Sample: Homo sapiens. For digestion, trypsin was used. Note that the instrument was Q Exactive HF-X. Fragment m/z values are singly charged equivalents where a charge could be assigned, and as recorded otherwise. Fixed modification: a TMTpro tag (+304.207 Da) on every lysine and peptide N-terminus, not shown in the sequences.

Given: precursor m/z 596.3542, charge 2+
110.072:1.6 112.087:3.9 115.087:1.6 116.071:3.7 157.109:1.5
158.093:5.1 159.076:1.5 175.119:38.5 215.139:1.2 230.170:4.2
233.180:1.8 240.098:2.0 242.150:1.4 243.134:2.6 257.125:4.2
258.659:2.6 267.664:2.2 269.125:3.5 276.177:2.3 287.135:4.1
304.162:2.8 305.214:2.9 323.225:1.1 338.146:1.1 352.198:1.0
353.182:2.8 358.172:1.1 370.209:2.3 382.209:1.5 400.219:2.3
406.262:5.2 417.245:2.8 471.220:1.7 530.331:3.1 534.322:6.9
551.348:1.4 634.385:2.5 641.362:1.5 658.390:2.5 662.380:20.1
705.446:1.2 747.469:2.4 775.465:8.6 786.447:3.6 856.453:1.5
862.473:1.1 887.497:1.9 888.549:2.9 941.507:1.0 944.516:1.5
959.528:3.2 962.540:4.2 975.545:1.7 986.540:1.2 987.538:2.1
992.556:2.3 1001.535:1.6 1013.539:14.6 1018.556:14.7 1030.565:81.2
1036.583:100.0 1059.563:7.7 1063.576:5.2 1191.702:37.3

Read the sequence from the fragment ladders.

The precursor ion at m/z 596.3542 carries charge 2+, so its neutral mass is 1190.694 Da.

Beginning at water plus a proton (19.018), read the y ions from the C-terminus:
y1 175.119: +156.101 = R
y2 304.162: +129.043 = E
y3 417.245: +113.083 = L/I
y4 530.331: +113.086 = L/I
y5 658.390: +128.059 = Q
y6 786.447: +128.057 = Q
What remains between the final y ion and the whole peptide (MH+)? 405.25 = T with the terminal +304.21

b ions: N-terminus first, starting mass one proton (1.007):
b1 406.262: +405.255 = T with the terminal +304.21
b2 534.322: +128.060 = Q
b3 662.380: +128.058 = Q
b4 775.465: +113.085 = L/I
b5 888.549: +113.084 = L/I
From the last b ion to the whole peptide (MH+ - H2O): 285.14 = a mass that would fit E + R, or V + W

With a calculated mass of 1190.694 Da, TQQLLER is the matched peptide. These steps cannot tell L from I.

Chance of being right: 99%
Assignments:
imm. R-NH3 112.087
y1-H2O 157.109
y1-NH3 158.093
y1 175.119
y2-NH3 287.135
y2 304.162
intact tag 305.214
int(QQL) 370.209
y3-NH3 400.219
b1 406.262
y3 417.245
y4 530.331
b2 534.322
a3 634.385
y5-NH3 641.362
y5 658.390
b3 662.380
a4 747.469
b4 775.465
y6 786.447
b5 888.549
prec 1191.702